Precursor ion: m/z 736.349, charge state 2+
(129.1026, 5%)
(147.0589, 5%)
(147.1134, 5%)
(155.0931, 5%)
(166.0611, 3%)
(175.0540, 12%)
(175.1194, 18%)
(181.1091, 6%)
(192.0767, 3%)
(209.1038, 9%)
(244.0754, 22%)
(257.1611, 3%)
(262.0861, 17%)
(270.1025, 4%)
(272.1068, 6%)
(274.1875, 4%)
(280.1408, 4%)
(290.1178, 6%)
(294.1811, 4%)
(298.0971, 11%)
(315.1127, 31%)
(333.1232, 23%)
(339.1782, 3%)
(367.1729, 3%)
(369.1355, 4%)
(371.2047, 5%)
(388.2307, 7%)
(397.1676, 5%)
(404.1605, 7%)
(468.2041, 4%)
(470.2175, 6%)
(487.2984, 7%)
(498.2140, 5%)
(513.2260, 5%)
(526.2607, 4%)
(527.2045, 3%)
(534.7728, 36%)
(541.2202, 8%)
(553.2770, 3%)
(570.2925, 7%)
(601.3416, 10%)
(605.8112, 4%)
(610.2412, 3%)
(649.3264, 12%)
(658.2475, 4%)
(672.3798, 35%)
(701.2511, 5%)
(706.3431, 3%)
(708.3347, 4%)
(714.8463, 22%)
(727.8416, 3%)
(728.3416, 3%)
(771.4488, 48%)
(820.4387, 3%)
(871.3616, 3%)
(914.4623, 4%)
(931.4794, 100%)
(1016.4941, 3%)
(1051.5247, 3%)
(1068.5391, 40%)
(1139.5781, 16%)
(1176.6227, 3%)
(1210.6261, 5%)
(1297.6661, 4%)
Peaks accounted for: a1 (147.0589); b1 (175.0540); y1 (175.1194); internal AH-28 (181.1091); internal AH (209.1038); b2-18 (244.0754); y2-17 (257.1611); b2 (262.0861); internal HC(cam)-28 (270.1025); y2 (274.1875); internal AAH (280.1408); internal HC(cam) (298.0971); b3-18 (315.1127); b3 (333.1232); internal SAAH (367.1729); internal AHC(cam) (369.1355); y3-17 (371.2047); y3 (388.2307); internal HC(cam)V (397.1676); b4 (404.1605); internal AHC(cam)V (468.2041); y4 (487.2984); a5 (513.2260); y9-17(2+) (526.2607); y9(2+) (534.7728); b5 (541.2202); y10(2+) (570.2925); y5 (601.3416); y11(2+) (605.8112); y12(2+) (649.3264); y6 (672.3798); b6 (701.2511); precursor-17(2+) (727.8416); precursor-17(2+)+i (728.3416); y7 (771.4488); b8 (871.3616); y8 (931.4794); y9 (1068.5391); y10 (1139.5781)
Likeliest peptide: (carb)-MSAAHC(cam)VANVNVR (prob. 0.99)
PTMs: carbamylation on the N-terminus and carbamidomethylation on C6 | Elemental formula: C58H98N22O19S2 | Theoretical neutral mass: 1470.6820 Da | Intensity explained: 82% | Cleavages seen: 12 of 12 | Source protein: Neutrophil elastase (ELANE, P08246) | Location: 66-78 | Organism: Homo sapiens | Measured neutral mass: 1470.683 Da | Order not fixed by the main ion series: none

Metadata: The sample material stems from Homo sapiens. The sample: clinical group: histologically normal; time: adult; material: monocytes; extract: basic reversed-phase peptide fractionation; method: basic reversed-phase fractionation, LTQ Orbitrap Elite; fraction: 06. Dissociation method: HCD.